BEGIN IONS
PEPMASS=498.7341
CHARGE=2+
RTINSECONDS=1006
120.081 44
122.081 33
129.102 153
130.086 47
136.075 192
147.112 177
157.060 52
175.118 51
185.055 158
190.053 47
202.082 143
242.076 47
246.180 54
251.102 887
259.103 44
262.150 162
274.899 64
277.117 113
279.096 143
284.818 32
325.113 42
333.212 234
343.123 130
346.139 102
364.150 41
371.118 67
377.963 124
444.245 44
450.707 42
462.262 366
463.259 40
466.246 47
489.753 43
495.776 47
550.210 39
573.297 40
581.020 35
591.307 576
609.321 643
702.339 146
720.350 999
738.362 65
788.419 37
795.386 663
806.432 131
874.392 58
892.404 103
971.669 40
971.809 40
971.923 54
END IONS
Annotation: [(147.112, "y1 +K"), (246.180, "y2 +V"), (333.212, "y3 +S"), (609.321, "y5 +FE"), (738.362, "y6 +E"), (795.386, "y7 +G"), (202.082, "b2 +SN"), (259.103, "b3 +G"), (129.102, "y1-H2O"), (130.086, "y1-NH3"), (444.245, "y4-H2O"), (591.307, "y5-H2O"), (720.350, "y6-H2O"), (892.404, "y8-NH3"), (185.055, "b2-NH3"), (242.076, "b3-NH3"), (371.118, "b4-NH3"), (277.117, "int. EF"), (346.139, "int. FES-H2O"), (364.150, "int. FES"), (120.081, "immonium F")]
Match: SNGEFESVK [99%]
Mods: none
Molecular formula: C42H65N11O17
Theoretical neutral mass: 995.4560 Da
Precursor mass error: -2.3 ppm
Share of listed intensity explained: 59%
Bond coverage: 6 of 8
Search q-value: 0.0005
Protein's organism: Spironucleus salmonicida
Precursor neutral mass: 995.454 Da
Residues the ladder does not order: S1-N2, F5-E6

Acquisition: The sample was prepared from Spironucleus salmonicida. The study looks at the endocytic system of Giardia lamblia and related metamonads, including clathrin heavy chain (CHC) and light chain across lineages. For Spironucleus salmonicida, HA-tagged CHC interactors were identified by native (non-cross-linked) co-immunoprecipitation, with co-IPs from non-transgenic wild-type parasites as controls. Conditions of this sample: extract: native anti-HA co-immunoprecipitation eluate. Enzyme used for proteolysis: trypsin. The instrument in this experiment was Orbitrap Fusion Lumos.